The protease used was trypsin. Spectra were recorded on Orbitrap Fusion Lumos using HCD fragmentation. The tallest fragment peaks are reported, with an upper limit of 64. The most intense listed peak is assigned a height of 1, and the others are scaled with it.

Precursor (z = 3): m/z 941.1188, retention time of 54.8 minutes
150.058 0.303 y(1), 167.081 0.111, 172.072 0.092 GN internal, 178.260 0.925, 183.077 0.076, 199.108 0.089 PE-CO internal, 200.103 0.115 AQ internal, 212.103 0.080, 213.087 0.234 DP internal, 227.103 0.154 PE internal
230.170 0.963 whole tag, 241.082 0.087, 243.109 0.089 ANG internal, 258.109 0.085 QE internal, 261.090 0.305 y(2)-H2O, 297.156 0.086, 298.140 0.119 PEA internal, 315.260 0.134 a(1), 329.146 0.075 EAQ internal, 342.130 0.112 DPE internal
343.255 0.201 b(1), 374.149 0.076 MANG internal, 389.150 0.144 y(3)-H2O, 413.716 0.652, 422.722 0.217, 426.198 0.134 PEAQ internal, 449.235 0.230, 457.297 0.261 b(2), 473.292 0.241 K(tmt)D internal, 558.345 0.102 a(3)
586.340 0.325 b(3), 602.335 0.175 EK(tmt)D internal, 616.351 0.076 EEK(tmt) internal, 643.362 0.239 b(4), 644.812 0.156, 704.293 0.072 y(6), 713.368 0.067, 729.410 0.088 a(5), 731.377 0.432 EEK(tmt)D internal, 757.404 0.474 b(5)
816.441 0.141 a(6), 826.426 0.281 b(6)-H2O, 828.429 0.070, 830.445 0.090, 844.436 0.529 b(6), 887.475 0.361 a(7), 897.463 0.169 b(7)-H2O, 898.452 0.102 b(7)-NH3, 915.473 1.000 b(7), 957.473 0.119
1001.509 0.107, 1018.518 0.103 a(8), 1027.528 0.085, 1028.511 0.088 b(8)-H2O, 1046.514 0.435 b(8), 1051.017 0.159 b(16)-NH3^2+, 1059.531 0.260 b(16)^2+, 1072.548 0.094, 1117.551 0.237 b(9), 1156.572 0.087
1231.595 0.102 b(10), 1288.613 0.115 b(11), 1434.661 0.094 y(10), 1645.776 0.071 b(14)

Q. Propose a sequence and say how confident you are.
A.
* (tmt)-LNEGNSAMANGVEEK(tmt)DPEAQEM (99%)

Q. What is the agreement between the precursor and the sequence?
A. Expected m/z 941.1177; deviation +1.2 ppm.

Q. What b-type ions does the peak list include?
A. b1, b2, b3, b4, b5, b6, b7, b8, b9, b10, b11, b14 and b16.